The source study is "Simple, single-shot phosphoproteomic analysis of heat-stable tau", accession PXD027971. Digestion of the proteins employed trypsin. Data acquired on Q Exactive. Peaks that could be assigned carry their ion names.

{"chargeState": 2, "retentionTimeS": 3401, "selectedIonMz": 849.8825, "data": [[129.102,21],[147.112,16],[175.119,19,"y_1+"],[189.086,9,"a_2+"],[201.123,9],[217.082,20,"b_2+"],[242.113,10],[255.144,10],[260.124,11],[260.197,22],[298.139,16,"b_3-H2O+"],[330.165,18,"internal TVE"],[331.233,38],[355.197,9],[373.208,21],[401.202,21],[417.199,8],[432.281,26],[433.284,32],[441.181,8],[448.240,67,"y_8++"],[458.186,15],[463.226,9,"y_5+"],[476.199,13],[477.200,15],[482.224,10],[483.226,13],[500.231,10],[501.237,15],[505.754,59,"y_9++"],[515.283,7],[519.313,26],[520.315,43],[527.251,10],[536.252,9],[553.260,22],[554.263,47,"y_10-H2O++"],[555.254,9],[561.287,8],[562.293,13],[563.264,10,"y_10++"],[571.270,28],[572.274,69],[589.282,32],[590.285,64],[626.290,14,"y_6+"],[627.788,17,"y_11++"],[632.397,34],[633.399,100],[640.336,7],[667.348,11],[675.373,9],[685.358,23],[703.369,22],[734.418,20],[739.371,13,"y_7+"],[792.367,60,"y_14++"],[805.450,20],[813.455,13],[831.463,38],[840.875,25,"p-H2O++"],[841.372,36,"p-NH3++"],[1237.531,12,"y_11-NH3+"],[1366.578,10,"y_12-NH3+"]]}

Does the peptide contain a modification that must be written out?
No, there is none to report.

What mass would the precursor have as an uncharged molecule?
1697.750 Da = 2 × (m/z − 1.00728).

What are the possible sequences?
#1 DTVEEDDRIYGGSSR (99%)

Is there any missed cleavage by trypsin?
After R8; 1 in total.

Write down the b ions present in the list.
b2.

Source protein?
Zinc finger piccolo-type domain-containing protein (EGK_11633, G7MIM0, Macaca mulatta), residues 3445 to 3459; the same sequence is also encoded elsewhere (other genes: 1).

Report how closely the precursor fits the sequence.
Calc. m/z 849.8819, error +0.7 ppm.